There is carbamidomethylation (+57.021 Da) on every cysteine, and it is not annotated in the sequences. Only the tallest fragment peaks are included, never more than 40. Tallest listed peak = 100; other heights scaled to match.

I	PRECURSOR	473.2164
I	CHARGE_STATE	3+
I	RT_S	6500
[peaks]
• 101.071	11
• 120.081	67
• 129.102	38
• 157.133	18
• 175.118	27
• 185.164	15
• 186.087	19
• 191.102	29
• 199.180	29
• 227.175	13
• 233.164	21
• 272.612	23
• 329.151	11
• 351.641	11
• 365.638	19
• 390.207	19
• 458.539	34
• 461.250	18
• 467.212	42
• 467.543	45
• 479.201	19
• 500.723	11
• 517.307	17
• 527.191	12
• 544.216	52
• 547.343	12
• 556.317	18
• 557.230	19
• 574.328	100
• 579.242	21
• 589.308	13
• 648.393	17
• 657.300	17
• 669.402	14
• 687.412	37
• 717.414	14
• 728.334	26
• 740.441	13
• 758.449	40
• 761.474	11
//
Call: FLSNTEVQAASGR with a calcium ion in place of two protons (+37.947 Da); the site is not settled (prob. 0.40)
Measured neutral mass: 1416.627 Da
What each peak is:
101.071	imm(Q)
120.081	imm(F)
175.118	y1
233.164	a2
390.207	y4
461.250	y5
467.212	prec-H2O+++
467.543	prec-NH3+++
579.242	y11++
589.308	y6

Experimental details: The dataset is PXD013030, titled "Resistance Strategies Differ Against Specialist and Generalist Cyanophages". Sample details: organism: Synechococcus; treatment: cyanophage infection. Peptides were generated by digestion with trypsin. Instrument = Q Exactive; fragmentation = HCD.